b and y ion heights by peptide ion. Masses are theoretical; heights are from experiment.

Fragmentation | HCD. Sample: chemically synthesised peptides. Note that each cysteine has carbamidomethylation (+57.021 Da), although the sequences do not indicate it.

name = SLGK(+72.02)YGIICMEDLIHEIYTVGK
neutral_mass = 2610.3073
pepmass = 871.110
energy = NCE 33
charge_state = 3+
147.113=16% y1
201.123=37% b2
204.134=22% y2
258.145=33% b3
284.160=5% y5++
303.203=12% y3
311.166=26% b5++
396.219=5% b7++
404.250=34% y4
458.261=9% b4
567.314=12% y5
680.398=9% y6
809.440=9% y7
910.950=100% y15++
946.499=20% y8
1023.008=10% b17++
1059.583=9% y9
1416.737=8% y12
1547.777=7% y13
//

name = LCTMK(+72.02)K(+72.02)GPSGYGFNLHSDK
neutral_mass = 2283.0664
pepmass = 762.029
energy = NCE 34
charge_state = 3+
147.113=27% y1
262.140=14% y2
349.172=58% y3
357.182=5% y6++
459.227=13% y8++
486.231=55% y4
569.270=13% y10++
599.315=16% y5
661.312=43% y12++
689.823=21% y13++
713.358=28% y6
789.881=20% y14++
860.426=17% y7
889.939=17% y15++
917.448=91% y8
955.459=7% y16++
963.464=6% b7
1005.983=10% y17++
1080.511=33% y9
1137.532=61% y10
1224.564=36% y11
1321.617=54% y12
1378.639=100% y13
1578.755=28% y14
//

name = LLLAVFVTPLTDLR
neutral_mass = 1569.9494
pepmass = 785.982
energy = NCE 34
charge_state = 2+
175.119=15% y1
227.175=62% b2
288.203=44% y2
340.259=31% b3
403.230=2% y3
411.297=18% b4
510.365=4% b5
657.433=2% b6
714.414=38% y6
815.462=55% y7
914.531=46% y8
1061.599=100% y9
1160.667=44% y10
1231.704=29% y11
1344.789=10% y12
//

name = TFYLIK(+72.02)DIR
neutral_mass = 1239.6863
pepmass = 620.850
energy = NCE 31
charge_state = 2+
175.119=20% y1
249.123=88% b2
288.203=50% y2
302.177=1% y4++
358.719=5% y5++
403.230=10% y3
412.187=22% b3
415.261=4% y6++
477.253=1% b7++
496.792=2% y7++
525.271=4% b4
603.346=57% y4
638.355=5% b5
716.430=54% y5
829.514=46% y6
838.471=1% b6
992.578=100% y7
1139.646=2% y8
//

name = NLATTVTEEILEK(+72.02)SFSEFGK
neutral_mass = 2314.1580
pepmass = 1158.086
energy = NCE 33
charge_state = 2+
147.113=12% y1
204.134=30% y2
228.134=100% b2
299.171=65% b3
351.203=56% y3
400.219=15% b4
480.245=17% y4
501.267=4% b5
567.277=45% y5
600.335=8% b6
701.383=3% b7
714.346=38% y6
743.377=6% y12++
801.378=60% y7
959.468=8% b9
1001.494=46% y8
1072.552=5% b10
1130.536=36% y9
1243.620=45% y10
1356.705=20% y11
1485.747=14% y12
1614.790=11% y13
1715.837=28% y14
1814.906=9% y15
1915.953=5% y16
//

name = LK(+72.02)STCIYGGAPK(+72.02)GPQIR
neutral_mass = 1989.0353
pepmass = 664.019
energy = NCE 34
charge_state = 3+
175.119=12% y1
201.123=3% b3++
288.203=4% y2
314.207=9% b2
385.730=1% y6++
401.239=3% b3
434.256=53% y7++
469.775=2% y8++
498.247=3% b8++
502.287=2% b4
513.314=7% y4
526.758=5% b9++
570.336=32% y5
608.328=4% y11++
662.318=1% b5
770.452=13% y6
867.505=100% y7
938.542=4% y8
938.983=1% y16++
995.563=7% y9
1052.585=28% y10
1215.648=10% y11
1328.732=1% y12
//

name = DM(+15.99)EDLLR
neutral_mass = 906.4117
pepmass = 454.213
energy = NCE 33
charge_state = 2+
175.119=47% y1
263.070=15% b2
288.203=22% y2
392.112=3% b3
396.700=1% y6++
401.287=52% y3
507.139=3% b4
516.314=63% y4
645.357=100% y5
//

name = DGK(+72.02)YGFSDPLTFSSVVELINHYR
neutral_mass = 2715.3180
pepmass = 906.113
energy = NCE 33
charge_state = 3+
173.056=3% b2
175.119=6% y1
295.146=1% y4++
338.182=7% y2
373.172=100% b3
408.230=2% y6++
475.241=5% y3
536.235=2% b4
571.819=1% y9++
589.284=18% y4
593.257=2% b5
658.852=1% y11++
702.368=12% y5
732.386=3% y12++
740.325=1% b6
744.338=1% b13++
782.910=5% y13++
815.452=15% y6
827.357=1% b7
839.452=1% y14++
887.978=27% y15++
942.384=1% b8
944.495=24% y7
945.491=13% y16++
989.007=3% y17++
1039.437=1% b9
1043.563=35% y8
1062.542=3% y18++
1064.528=1% b19++
1091.052=5% y19++
1142.632=13% y9
1172.584=3% y20++
1229.664=20% y10
1316.696=39% y11
1463.764=27% y12
1564.812=21% y13
1677.896=4% y14
1774.949=9% y15
//

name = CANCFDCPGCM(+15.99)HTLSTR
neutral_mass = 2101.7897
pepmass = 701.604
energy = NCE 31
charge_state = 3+
175.119=100% y1
232.075=1% b2
289.169=1% y5++
363.199=6% y3
431.216=2% y7++
476.283=7% y4
577.330=4% y5
653.217=1% b5
714.389=6% y6
725.797=5% y12++
861.425=9% y7
//

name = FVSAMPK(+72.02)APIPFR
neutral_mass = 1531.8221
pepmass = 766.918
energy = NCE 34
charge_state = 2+
175.119=18% y1
247.144=15% b2
334.176=6% b3
405.213=4% b4
419.240=10% y3
499.295=17% y8++
629.377=17% y5
700.414=11% y6
900.530=7% y7
997.583=100% y8
1128.623=19% y9
1199.661=8% y10
1286.693=28% y11
//

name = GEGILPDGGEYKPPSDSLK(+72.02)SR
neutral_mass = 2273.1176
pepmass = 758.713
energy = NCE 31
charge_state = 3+
175.119=82% y1
187.071=13% b2
244.093=53% b3
262.151=10% y2
357.177=100% b4
389.209=1% y6++
470.261=76% b5
567.314=6% b6
608.796=13% b12++
657.322=7% b13++
675.357=12% y11++
705.849=4% b14++
739.362=2% b8
749.365=17% b15++
854.413=3% y15++
925.426=19% b10
961.495=7% y8
1006.994=2% b19++
//